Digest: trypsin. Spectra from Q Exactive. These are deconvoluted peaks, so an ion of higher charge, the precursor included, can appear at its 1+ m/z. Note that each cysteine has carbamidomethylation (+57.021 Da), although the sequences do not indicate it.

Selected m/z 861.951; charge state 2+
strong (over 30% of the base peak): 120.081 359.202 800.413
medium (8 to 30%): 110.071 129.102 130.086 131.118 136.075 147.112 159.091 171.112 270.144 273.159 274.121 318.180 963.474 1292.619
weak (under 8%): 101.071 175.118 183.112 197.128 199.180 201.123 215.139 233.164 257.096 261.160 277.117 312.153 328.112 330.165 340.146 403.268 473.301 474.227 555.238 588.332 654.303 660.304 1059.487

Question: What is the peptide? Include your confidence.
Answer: LGFLTDIYPDDLNVK [very strong, 99%]

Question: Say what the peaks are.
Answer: 120.081: imm. F, 800.413: y7, 318.180: b3, 136.075: imm. Y, 129.102: y1-H2O, 963.474: y8, 147.112: y1, 130.086: y1-NH3, 171.112: b2, 328.112: PDD internal, 312.153: LTD-H2O internal, 654.303: PDDLNV internal, 473.301: y4, 197.128: LT-H2O internal, 555.238: PDDLN internal, 215.139: LT internal, 330.165: LTD internal, 233.164: FL-CO internal, 261.160: FL internal, 588.332: y5

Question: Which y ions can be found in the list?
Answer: y1, y4, y5, y7 and y8.

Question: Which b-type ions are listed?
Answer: b2 and b3.

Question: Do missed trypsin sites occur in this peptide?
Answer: Zero missed sites.

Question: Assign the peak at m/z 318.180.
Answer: The ion observed at m/z 318.180 is b3. It represents the first 3 residues (LGF), charge 1+.